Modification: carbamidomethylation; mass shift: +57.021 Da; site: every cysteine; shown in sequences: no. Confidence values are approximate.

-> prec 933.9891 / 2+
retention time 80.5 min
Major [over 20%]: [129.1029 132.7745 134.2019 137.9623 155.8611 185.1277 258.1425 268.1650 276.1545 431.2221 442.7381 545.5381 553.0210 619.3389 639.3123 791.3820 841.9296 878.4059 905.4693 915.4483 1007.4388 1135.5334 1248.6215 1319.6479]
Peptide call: AITYVALKESADLTDEK
Chance of being right: 0.99
PTMs: none | Chemical formula: C82H135N19O30 | Calculated monoisotopic mass: 1865.9622 Da | Bond coverage: 8 of 16 | Species: Bacillus atrophaeus | Neutral mass: 1865.964 Da | Residues the ladder does not order: A1-I2, T3-V5, A11-D15, E16-K17
Peak labels: 129.1029 -> y1-H2O, 185.1277 -> b2, 258.1425 -> y2-H2O, 268.1650 -> b3-H2O, 276.1545 -> y2, 431.2221 -> b4-H2O, 619.3389 -> b6, 791.3820 -> y7, 841.9296 -> y15^2, 878.4059 -> y8, 1007.4388 -> y9, 1135.5334 -> y10, 1248.6215 -> y11, 1319.6479 -> y12

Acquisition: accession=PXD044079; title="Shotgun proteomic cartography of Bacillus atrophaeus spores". Organism(s): Bacillus atrophaeus ATCC 9372. Sample details: strain: ATCC 9372; material: spores; extract: SDS-PAGE single band, trypsin digest. Protein digestion was performed with trypsin. Instrument for these spectra: Q Exactive HF.